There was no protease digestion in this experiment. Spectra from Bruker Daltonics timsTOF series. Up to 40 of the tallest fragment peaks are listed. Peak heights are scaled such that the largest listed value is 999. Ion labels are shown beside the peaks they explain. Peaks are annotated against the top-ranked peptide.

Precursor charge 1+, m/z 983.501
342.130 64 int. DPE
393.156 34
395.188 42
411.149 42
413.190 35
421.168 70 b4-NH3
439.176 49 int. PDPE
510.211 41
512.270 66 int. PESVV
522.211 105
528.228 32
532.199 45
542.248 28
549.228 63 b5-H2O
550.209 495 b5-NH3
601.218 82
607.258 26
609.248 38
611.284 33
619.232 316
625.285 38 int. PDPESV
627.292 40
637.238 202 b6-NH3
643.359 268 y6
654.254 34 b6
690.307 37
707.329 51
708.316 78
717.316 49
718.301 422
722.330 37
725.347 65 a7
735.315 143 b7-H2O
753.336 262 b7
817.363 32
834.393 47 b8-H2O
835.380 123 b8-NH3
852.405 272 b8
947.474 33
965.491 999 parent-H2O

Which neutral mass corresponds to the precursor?
982.494 Da [(m/z − 1.00728) × 1].

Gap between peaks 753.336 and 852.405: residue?
A difference of 99.069 is observed; it matches valine (V), residue mass 99.068.

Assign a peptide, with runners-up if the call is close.
QPDPESVVL
Assignment confidence: confident, 99%

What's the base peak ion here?
m/z: 965.491 | Ion: parent-H2O | Description: the whole peptide after loss of water